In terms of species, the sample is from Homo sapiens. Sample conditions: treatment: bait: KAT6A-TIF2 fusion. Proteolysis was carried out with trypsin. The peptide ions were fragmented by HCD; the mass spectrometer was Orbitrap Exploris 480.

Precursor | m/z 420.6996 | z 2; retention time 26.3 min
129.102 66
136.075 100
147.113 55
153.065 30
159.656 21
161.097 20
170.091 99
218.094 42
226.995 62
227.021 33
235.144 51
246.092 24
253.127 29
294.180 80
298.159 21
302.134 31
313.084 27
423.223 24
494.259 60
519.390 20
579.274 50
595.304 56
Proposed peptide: NMTAEFK - 80% / MNTAEFK - 20%
Different peptides fit this precursor.
Observed mass: 839.385 Da
Identified fragments for the leading candidate: 129.102 = y1-H2O, 147.113 = y1, 218.094 = a2, 246.092 = b2, 294.180 = y2, 298.159 = y5^2, 302.134 = int(TAE), 423.223 = y3, 494.259 = y4, 595.304 = y5